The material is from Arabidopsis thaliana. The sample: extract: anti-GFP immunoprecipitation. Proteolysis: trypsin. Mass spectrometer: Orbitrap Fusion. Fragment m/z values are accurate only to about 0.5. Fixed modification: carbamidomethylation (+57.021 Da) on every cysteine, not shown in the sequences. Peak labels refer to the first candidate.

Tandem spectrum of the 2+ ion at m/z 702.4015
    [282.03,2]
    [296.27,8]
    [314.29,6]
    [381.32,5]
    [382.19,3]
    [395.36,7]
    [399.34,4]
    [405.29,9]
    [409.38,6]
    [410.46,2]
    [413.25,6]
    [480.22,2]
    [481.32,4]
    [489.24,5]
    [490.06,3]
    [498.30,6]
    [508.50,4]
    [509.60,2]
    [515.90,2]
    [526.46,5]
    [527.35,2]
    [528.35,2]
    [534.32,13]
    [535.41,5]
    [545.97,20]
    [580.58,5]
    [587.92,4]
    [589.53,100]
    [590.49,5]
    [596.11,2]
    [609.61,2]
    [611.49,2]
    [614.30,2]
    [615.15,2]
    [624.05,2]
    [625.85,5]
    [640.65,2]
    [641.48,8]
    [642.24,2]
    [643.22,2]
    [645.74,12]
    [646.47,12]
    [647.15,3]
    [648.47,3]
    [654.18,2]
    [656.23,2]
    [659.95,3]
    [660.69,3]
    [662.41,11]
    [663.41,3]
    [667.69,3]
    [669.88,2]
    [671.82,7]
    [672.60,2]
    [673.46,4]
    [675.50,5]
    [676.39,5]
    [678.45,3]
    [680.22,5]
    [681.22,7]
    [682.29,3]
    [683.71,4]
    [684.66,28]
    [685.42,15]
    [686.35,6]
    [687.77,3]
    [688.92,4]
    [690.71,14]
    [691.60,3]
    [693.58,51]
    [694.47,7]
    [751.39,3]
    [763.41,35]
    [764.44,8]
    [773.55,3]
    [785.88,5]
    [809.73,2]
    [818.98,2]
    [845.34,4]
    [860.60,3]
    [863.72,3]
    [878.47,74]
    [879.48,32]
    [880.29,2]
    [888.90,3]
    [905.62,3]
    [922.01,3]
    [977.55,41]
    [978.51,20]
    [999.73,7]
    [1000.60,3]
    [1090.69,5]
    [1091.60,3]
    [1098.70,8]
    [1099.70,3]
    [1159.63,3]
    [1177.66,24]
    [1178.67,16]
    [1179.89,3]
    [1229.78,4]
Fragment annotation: y3 = 405.29, y4 = 534.32, y5 = 662.41, y6 = 763.41, y7 = 878.47, y8 = 977.55, y9 = 1090.69, y9^2 = 545.97, y10 = 1177.66, y10^2 = 589.53, y11^2 = 645.74, b3 = 314.29, b5 = 526.46, b6 = 641.48, b10 = 1098.70, b11 = 1229.78, y10-H2O = 1159.63, b3-H2O = 296.27, b4-H2O = 409.38, a4 = 399.34, parent-H2O^2 = 693.58, b4-H2O+i = 410.46, b5+i = 527.35, y4+i = 535.41, y5+i = 663.41, y6+i = 764.44, y7+i = 879.48, y8+i = 978.51, y9+i = 1091.60, b10+i = 1099.70, y10+i = 1178.67
Call: LLSLVDTKEVMR - 0.99
Molecular formula: C61H110N16O19S; Theoretical neutral mass: 1402.7854 Da; Share of listed intensity explained: 65%; Bond coverage: 11 of 11; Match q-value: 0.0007